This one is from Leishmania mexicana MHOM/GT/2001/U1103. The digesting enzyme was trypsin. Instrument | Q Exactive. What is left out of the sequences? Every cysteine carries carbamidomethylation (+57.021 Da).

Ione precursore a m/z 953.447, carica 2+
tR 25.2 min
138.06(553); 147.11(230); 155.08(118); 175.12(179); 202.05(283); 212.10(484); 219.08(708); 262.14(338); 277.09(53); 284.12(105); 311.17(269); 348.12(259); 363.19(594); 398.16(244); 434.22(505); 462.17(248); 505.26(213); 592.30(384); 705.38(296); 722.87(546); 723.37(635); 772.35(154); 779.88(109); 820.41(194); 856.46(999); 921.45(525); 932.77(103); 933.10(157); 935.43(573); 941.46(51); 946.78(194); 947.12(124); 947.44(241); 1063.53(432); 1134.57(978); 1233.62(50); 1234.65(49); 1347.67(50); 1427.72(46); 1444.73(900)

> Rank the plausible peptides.
AM(ox)ENPNVAKDDLSAATDK [very high, 99%]

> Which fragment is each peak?
147.11 y1, 155.08 b2-64, 212.10 internal-NP, 219.08 b2, 262.14 y2, 277.09 internal-M(ox)E, 284.12 b3-64, 311.17 internal-PNV, 348.12 b3, 363.19 y3, 434.22 y4, 462.17 b4, 505.26 y5, 592.30 y6, 705.38 y7, 722.87 y14(2+), 723.37 y14(2+) iso1, 772.35 b15(2+), 820.41 y8, 921.45 p-64(2+), 935.43 y9, 1063.53 y10, 1134.57 y11, 1233.62 y12, 1347.67 y13, 1427.72 y14-17, 1444.73 y14

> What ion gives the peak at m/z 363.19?
You are looking at y3 at m/z 363.19, which corresponds to the last 3 residues (TDK), charge 1+.

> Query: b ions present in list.
b2, b3, b4 and b15.